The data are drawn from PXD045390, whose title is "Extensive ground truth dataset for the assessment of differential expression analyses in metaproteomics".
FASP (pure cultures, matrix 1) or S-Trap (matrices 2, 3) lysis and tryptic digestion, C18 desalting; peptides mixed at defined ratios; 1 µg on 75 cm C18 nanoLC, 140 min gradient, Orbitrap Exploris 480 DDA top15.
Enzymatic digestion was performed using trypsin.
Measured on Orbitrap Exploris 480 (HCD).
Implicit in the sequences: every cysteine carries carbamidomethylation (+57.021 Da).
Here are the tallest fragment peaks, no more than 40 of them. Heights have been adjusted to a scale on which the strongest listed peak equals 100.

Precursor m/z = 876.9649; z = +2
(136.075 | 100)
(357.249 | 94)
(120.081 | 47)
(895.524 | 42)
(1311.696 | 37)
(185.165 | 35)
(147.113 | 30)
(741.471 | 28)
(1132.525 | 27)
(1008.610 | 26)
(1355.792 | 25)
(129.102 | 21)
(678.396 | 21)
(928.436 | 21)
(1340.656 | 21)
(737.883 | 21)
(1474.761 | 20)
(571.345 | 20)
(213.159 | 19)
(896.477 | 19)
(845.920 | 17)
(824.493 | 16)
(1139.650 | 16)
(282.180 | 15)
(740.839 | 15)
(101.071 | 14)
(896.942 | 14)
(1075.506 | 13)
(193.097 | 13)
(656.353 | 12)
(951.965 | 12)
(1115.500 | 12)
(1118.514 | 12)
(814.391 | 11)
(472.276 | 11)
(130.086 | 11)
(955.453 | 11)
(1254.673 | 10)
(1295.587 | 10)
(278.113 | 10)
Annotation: y1+ 147.11, y12+ 1340.66, y1-H2O+ 129.10, y1-NH3+ 130.09, b3-H2O+ 282.18, b9-H2O+ 896.48, Imm-Y 136.08
Sequence: ISVIDGETVLYSEVTK
Chance of being right: 0.40
Alternatives: ISVLDGETVLYSEVTK (0.20)
These differ only by I and L, which have the same mass.